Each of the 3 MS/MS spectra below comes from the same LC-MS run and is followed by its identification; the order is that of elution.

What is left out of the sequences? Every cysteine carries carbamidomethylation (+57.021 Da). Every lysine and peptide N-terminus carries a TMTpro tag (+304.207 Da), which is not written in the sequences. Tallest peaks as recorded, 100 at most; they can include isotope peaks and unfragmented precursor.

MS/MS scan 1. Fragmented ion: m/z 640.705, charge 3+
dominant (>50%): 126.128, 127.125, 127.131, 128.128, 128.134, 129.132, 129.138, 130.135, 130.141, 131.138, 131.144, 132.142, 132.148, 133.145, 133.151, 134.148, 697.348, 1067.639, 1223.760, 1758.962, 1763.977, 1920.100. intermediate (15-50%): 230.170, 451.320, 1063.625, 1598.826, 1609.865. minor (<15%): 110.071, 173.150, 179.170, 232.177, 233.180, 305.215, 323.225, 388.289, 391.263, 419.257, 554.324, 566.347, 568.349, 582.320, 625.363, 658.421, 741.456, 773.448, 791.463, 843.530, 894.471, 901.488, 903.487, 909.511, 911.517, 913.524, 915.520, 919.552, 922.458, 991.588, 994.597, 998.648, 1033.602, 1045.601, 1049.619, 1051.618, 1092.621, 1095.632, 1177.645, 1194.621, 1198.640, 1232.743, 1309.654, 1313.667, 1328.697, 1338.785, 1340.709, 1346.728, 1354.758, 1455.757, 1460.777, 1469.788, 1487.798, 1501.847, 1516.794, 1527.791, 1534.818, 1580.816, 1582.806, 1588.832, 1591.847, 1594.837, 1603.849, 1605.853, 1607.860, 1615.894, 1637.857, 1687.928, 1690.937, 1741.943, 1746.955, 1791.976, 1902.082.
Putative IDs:
- NYDPQKDK: 0.99
Cleavages seen: 6 of 7
Matched peaks: 451.320 -> y1; 566.347 -> y2; 998.648 -> y3; 1223.760 -> y5; 1338.785 -> y6; 1501.847 -> y7; 419.257 -> b1; 582.320 -> b2; 697.348 -> b3; 922.458 -> b5; 1354.758 -> b6; 1469.788 -> b7; 391.263 -> a1; 554.324 -> a2; 1920.100 -> precursor; 658.421 -> internal PQK; 773.448 -> internal DPQK; 305.215 -> whole tag; 126.128 -> reporter; 127.125 -> reporter; 127.131 -> reporter; 128.128 -> reporter; 128.134 -> reporter; 129.132 -> reporter; 129.138 -> reporter; 130.135 -> reporter; 130.141 -> reporter; 131.138 -> reporter; 131.144 -> reporter; 132.142 -> reporter; 132.148 -> reporter; 133.145 -> reporter; 133.151 -> reporter; 134.148 -> reporter

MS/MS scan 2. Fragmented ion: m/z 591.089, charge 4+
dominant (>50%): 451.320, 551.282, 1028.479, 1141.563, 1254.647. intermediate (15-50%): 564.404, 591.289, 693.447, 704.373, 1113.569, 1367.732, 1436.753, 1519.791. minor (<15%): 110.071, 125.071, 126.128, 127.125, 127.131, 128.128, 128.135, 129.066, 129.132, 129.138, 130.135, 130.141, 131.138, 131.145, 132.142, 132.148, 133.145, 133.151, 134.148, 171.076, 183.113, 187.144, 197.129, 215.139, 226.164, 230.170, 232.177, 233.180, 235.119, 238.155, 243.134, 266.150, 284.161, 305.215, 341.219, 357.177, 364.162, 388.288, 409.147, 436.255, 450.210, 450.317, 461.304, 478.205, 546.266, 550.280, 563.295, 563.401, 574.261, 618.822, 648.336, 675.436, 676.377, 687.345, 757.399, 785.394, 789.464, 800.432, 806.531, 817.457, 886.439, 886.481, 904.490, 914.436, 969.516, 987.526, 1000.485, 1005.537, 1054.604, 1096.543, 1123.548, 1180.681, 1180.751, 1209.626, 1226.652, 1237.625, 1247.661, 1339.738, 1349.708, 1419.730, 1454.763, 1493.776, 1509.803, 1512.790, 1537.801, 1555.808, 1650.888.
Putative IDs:
- MDPHENILLSTLEIK: 0.99
Cleavages seen: 14 of 14
Matched peaks: 451.320 -> y1; 226.164 -> y1^2; 564.404 -> y2; 693.447 -> y3; 806.531 -> y4; 436.255 -> b1; 551.282 -> b2; 648.336 -> b3; 785.394 -> b4; 914.436 -> b5; 1028.479 -> b6; 1141.563 -> b7; 1254.647 -> b8; 1367.732 -> b9; 1454.763 -> b10; 1555.808 -> b11; 675.436 -> y3-18; 1123.548 -> b7-18; 1237.625 -> b8-17; 618.822 -> b8-18^2; 1436.753 -> b10-18; 1537.801 -> b11-18; 1650.888 -> b12-18; 757.399 -> a4; 886.439 -> a5; 1000.485 -> a6; 1113.569 -> a7; 1226.652 -> a8; 1339.738 -> a9; 187.144 -> internal TL-28; 197.129 -> internal TL-18; 215.139 -> internal TL; 235.119 -> internal PH; 243.134 -> internal LE; 341.219 -> internal NIL; 357.177 -> internal ENI; 364.162 -> internal PHE; 478.205 -> internal PHEN; 591.289 -> internal PHENI; 704.373 -> internal PHENIL; 110.071 -> Imm-H; 305.215 -> whole tag; 126.128 -> reporter; 127.125 -> reporter; 127.131 -> reporter; 128.128 -> reporter; 128.135 -> reporter; 129.132 -> reporter; 129.138 -> reporter; 130.135 -> reporter; 130.141 -> reporter; 131.138 -> reporter; 131.145 -> reporter; 132.142 -> reporter; 132.148 -> reporter; 133.145 -> reporter; 133.151 -> reporter; 134.148 -> reporter

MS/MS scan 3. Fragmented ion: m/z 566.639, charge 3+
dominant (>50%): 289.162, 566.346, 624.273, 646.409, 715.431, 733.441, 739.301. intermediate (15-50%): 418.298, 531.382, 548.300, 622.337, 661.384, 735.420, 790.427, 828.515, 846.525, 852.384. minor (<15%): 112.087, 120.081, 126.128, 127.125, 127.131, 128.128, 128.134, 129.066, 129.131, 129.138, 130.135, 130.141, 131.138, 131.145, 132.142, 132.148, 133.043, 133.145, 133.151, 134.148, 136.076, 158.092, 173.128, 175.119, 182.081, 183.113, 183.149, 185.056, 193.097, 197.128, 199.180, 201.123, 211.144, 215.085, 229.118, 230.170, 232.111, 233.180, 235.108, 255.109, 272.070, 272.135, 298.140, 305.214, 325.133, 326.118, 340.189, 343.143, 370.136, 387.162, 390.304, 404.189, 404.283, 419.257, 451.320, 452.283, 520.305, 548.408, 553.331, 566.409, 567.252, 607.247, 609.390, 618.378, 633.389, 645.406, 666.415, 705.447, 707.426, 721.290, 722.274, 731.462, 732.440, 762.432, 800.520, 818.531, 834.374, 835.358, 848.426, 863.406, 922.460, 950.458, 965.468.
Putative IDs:
- ILDSLLDGYDNR: 0.99
Cleavages seen: 10 of 11
Matched peaks: 175.119 -> y1; 289.162 -> y2; 404.189 -> y3; 624.273 -> y5; 739.301 -> y6; 852.384 -> y7; 965.468 -> y8; 418.298 -> b1; 531.382 -> b2; 646.409 -> b3; 733.441 -> b4; 846.525 -> b5; 158.092 -> y1-17; 272.135 -> y2-17; 387.162 -> y3-17; 607.247 -> y5-17; 721.290 -> y6-18; 722.274 -> y6-17; 834.374 -> y7-18; 835.358 -> y7-17; 715.431 -> b4-18; 828.515 -> b5-18; 390.304 -> a1; 705.447 -> a4; 818.531 -> a5; 173.128 -> internal SL-28; 183.113 -> internal SL-18; 201.123 -> internal SL; 229.118 -> internal LD; 112.087 -> Imm-R-17; 136.076 -> Imm-Y; 305.214 -> whole tag; 126.128 -> reporter; 127.125 -> reporter; 127.131 -> reporter; 128.128 -> reporter; 128.134 -> reporter; 129.131 -> reporter; 129.138 -> reporter; 130.135 -> reporter; 130.141 -> reporter; 131.138 -> reporter; 131.145 -> reporter; 132.142 -> reporter; 132.148 -> reporter; 133.145 -> reporter; 133.151 -> reporter; 134.148 -> reporter

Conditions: The sample analysed here came from Rattus norvegicus. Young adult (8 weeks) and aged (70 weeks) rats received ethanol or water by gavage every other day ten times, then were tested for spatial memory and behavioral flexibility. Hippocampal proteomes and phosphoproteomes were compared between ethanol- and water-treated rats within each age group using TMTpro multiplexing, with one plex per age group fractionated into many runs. The protein sample was treated with trypsin for digestion. The spectra were recorded on Q Exactive HF.